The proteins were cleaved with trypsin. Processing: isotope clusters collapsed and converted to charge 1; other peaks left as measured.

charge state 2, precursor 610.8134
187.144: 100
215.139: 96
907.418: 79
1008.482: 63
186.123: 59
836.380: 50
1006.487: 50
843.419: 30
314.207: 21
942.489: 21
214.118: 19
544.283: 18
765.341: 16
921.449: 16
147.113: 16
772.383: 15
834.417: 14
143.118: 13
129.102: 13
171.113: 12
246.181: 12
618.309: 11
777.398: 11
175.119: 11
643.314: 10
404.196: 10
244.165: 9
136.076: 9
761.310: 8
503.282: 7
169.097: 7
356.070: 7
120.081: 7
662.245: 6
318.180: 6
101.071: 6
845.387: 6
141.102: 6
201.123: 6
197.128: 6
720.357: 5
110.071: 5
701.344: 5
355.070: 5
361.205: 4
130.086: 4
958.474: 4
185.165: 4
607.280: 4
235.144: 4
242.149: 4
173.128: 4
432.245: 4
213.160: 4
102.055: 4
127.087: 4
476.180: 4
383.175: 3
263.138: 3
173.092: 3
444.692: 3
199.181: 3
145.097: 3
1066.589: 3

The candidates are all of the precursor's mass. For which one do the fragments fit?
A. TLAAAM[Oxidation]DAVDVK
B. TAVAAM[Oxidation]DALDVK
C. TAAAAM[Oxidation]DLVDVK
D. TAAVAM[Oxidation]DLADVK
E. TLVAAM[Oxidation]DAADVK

TLVAAM[Oxidation]DAADVK, option E.

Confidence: very high
Fragment matches: a2 (187.144) | b2 (215.139) | y9 (907.418) | y8 (836.380) | y10 (1006.487) | y9-CH4SO (843.419) | b3 (314.207) | y10-CH4SO (942.489) | y7 (765.341) | y1 (147.113) | y8-CH4SO (772.383) | internal VA-CO (143.118) | y1-H2O (129.102) | internal VA (171.113) | y2 (246.181) | y6 (618.309) | y5 (503.282) | b2-H2O (197.128) | y7-CH4SO (701.344) | y3 (361.205) | y1-NH3 (130.086) | internal LV-CO (185.165) | internal VAA (242.149) | y4 (432.245) | internal LV (213.160) | y7²⁺ (383.175)